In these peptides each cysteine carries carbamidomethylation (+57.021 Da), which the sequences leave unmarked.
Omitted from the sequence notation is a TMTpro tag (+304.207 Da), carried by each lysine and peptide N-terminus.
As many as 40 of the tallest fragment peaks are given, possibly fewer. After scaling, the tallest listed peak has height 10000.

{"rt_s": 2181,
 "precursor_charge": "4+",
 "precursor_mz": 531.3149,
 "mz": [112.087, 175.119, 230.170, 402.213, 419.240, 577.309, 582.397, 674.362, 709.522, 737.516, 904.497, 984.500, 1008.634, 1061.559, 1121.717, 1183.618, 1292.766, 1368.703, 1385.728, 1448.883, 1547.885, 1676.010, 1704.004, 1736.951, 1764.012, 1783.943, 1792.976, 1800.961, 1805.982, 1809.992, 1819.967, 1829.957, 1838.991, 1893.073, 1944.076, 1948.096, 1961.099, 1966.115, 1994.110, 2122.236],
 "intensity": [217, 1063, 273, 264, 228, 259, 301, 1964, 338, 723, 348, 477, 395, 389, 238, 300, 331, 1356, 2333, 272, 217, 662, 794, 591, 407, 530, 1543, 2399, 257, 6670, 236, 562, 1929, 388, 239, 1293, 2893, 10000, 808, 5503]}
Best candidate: KPSSLGNRPSAPFR
Assignment confidence: almost certain
Lower-ranked matches: -
Modified residues: only the fixed ones
Chemical formula: C82[13C]14H158N24[15N]4O25
Calculated monoisotopic mass: 2121.2304 Da
Bond coverage: 7 of 13
Peaks accounted for: immonium R-NH3 = 112.087; y(1) = 175.119; y(3)-NH3 = 402.213; y(3) = 419.240; y(5) = 577.309; y(6) = 674.362; a(1) = 709.522; b(1) = 737.516; y(9)-NH3 = 984.500; b(4) = 1008.634; b(5) = 1121.717; y(13)-NH3 = 1368.703; y(13) = 1385.728; b(8) = 1448.883; a(11) = 1676.010; b(11) = 1704.004; parent = 2122.236

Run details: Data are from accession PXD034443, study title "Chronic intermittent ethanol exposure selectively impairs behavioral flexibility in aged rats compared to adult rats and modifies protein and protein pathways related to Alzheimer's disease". The sample material stems from Rattus norvegicus. The enzyme used for digestion was trypsin. For these measurements the instrument was Q Exactive HF.